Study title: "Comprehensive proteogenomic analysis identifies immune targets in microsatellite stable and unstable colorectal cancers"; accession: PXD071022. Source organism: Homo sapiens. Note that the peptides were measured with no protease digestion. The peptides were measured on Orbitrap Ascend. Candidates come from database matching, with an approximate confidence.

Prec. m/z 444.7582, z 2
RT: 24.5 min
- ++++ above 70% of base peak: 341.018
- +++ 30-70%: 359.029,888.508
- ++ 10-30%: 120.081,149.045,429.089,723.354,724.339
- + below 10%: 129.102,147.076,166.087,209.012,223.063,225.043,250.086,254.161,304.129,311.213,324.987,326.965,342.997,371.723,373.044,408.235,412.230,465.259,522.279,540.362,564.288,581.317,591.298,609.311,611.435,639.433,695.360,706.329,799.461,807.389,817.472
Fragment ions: parent+ = 888.508, y8+ = 817.472, b5+ = 540.362, b8+ = 799.461, b6+ = 639.433, b7++ = 371.723, a6+ = 611.435, b6-H2O++ = 311.213, y3+ = 250.086, y2+ = 147.076
Best match: ALRAKVCGA
Reliability: 0.90
Monoisotopic mass: 887.5011 Da
Explained intensity: 18%
Bonds covered: 5 of 8
Organism: Homo sapiens
Measured neutral mass: 887.502 Da
Residues the ladder does not order: L2-K5
Apparently also in the isolation window: RPPGGGSNF, 2+, precursor 444.72. Ions: y1+ = 166.087, b2+ = 254.161, b4+ = 408.235, b5+ = 465.259, b6+ = 522.279, b7+ = 609.311, b8+ = 723.354